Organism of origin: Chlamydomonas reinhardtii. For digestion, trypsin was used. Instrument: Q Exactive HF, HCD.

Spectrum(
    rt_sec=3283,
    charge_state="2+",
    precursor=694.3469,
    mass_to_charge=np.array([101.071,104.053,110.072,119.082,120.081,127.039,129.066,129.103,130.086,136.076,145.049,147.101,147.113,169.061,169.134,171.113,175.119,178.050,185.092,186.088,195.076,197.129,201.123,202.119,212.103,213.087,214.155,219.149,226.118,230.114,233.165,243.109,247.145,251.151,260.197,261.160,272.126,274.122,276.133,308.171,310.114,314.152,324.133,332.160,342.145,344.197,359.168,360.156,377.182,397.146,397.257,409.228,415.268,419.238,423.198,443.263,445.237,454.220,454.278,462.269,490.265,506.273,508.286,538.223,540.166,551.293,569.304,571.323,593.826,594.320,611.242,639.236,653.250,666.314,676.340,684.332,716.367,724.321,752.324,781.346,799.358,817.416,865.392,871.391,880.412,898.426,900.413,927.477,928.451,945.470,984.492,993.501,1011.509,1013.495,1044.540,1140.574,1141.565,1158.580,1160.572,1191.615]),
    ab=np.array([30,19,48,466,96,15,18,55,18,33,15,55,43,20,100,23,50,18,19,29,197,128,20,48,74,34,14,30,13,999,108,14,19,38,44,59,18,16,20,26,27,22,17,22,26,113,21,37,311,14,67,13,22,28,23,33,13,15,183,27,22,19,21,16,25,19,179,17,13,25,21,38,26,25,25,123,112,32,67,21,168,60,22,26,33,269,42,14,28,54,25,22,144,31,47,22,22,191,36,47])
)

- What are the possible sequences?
  TQFIVDDN[Deamidated]GHLK
How sure: 0.99

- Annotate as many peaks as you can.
  Imm-Q (101.07), Imm-H (110.07), Imm-F (120.08), y1-H2O (129.10), y1-NH3 (130.09), y1 (147.11), a2 (202.12), b2-H2O (212.10), b2-NH3 (213.09), b2 (230.11), internal-FI-CO (233.17), internal-HL (251.15), y2 (260.20), internal-FI (261.16), internal-QF (276.13), internal-GHL (308.17), internal-N[Deamidated]GH (310.11), b3-H2O (359.17), b3-NH3 (360.16), b3 (377.18), y3 (397.26), internal-N[Deamidated]GHL (423.20), y4 (454.28), a4 (462.27), b4 (490.27), y5 (569.30), b5-H2O (571.32), y6-H2O (666.31), y6 (684.33), y7-H2O (781.35), y7 (799.36), y8-H2O (880.41), y8 (898.43), y9-H2O (993.50), y9 (1011.51), y10-H2O (1140.57), y10 (1158.58)

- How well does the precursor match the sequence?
  Calc. m/z 694.3462, error +0.9 ppm.

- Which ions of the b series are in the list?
  b2, b3 and b4.

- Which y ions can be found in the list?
  y1, y2, y3, y4, y5, y6, y7, y8, y9 and y10.

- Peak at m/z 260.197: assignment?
  At m/z 260.197: y2, corresponding to the last 2 residues (LK), charge 1+.